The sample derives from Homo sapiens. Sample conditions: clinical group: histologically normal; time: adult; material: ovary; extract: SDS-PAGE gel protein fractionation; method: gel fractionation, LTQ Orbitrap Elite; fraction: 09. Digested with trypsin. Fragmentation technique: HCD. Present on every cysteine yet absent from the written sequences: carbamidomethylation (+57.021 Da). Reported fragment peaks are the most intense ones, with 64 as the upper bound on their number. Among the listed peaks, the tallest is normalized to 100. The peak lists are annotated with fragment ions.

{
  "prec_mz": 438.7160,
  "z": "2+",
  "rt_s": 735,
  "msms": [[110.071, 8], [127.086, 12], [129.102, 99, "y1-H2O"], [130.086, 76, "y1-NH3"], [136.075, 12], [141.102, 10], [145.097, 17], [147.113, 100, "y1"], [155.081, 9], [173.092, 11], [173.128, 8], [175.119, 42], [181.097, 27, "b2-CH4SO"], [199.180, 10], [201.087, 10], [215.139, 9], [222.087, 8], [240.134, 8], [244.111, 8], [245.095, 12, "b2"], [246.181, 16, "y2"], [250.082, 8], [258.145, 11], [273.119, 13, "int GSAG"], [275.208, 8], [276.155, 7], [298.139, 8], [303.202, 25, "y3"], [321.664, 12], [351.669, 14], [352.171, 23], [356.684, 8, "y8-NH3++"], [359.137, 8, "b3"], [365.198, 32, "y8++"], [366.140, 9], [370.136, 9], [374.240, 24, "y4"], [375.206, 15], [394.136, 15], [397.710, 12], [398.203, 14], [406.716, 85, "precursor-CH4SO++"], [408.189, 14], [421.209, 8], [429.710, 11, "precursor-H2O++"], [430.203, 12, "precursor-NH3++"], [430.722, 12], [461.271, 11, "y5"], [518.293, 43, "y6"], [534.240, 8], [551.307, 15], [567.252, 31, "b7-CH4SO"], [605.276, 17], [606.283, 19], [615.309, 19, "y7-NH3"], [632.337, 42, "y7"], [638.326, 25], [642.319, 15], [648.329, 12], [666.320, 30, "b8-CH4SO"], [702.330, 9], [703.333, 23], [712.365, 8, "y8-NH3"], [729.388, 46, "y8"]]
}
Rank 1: M(ox)PNGSAGVK
Confidence: confident, 99%
Could also be: -
Explained intensity: 60%
Bonds covered: 8 of 8
Protein's organism: Homo sapiens
Measured neutral mass: 875.417 Da